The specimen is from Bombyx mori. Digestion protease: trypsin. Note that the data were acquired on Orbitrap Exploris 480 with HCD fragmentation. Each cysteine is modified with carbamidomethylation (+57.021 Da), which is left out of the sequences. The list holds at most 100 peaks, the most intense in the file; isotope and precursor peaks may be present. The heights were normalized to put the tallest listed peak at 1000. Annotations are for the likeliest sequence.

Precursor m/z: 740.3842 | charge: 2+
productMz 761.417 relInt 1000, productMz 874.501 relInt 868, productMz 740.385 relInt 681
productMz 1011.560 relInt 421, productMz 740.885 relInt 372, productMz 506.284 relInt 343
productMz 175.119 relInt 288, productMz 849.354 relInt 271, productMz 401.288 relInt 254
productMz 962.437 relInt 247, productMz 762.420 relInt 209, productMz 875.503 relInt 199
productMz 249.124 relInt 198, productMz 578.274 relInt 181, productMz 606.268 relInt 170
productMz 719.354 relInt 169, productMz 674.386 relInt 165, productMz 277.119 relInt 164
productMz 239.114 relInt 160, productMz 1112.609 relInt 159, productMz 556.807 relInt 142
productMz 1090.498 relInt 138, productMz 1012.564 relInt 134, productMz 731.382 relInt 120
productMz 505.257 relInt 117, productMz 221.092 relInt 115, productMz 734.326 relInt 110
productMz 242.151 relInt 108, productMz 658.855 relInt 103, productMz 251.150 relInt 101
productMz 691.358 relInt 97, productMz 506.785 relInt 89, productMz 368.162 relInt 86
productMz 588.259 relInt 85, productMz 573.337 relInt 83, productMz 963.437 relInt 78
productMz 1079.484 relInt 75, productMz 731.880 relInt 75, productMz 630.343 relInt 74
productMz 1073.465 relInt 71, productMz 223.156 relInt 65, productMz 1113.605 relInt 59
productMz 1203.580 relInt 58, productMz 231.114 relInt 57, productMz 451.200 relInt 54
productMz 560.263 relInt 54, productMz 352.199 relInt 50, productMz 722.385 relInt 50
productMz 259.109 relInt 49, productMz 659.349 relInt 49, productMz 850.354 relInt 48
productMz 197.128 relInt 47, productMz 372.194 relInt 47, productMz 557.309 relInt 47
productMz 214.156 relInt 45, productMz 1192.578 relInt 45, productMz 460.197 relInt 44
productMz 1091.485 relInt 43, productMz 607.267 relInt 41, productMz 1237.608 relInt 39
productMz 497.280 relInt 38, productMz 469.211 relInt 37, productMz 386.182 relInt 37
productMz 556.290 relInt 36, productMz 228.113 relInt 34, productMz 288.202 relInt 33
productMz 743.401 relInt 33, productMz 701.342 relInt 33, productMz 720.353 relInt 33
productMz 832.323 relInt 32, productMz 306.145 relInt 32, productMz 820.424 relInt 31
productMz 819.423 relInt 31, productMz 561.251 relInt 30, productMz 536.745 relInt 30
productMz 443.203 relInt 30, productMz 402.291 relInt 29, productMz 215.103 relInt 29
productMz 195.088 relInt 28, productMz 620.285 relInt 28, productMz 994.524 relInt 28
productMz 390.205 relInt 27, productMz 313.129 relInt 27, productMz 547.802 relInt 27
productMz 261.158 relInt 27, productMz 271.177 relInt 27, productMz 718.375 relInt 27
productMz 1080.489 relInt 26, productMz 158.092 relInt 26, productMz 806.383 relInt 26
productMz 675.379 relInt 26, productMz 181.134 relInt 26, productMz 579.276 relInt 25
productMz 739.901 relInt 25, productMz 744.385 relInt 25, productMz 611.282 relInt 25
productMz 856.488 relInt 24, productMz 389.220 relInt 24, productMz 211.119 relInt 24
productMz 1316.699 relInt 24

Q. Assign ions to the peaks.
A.
- 175.119: y1
- 288.202: y2
- 401.288: y3
- 573.337: y5
- 674.386: y6
- 761.417: y7
- 874.501: y8
- 1011.560: y9
- 506.284: y9^2
- 1112.609: y10
- 556.807: y10^2
- 630.343: y11^2
- 1316.699: y12
- 658.855: y12^2
- 221.092: b2
- 368.162: b3
- 469.211: b4
- 606.268: b5
- 719.354: b6
- 806.383: b7
- 1079.484: b10
- 1192.578: b11
- 158.092: y1-17
- 271.177: y2-17
- 743.401: y7-18
- 744.385: y7-17
- 856.488: y8-18
- 497.280: y9-18^2
- 547.802: y10-18^2
- 451.200: b4-18
- 588.259: b5-18
- 701.342: b6-18
- 578.274: a5
- 691.358: a6
- 731.382: precursor-18^2
- 740.385: precursor^2
- 211.119: TH-28 internal
- 223.156: HL-28 internal
- 231.114: FT-18 internal
- 239.114: TH internal
- 249.124: FT internal
- 251.150: HL internal
- 306.145: GFT internal
- 352.199: THL internal
- 386.182: FTH internal
- 443.203: GFTH internal
- 402.291: y3 13C
- 506.785: y9^2 13C
- 557.309: y10^2 13C
- 579.276: a5 13C
- 607.267: b5 13C
- 720.353: b6 13C
- 731.880: precursor-18^2 13C
- 740.885: precursor^2 13C
- 762.420: y7 13C
- 875.503: y8 13C
- 1012.564: y9 13C
- 1080.489: b10 13C
- 1113.605: y10 13C

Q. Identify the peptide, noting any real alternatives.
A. YGFTHLSTGDLLR - 0.99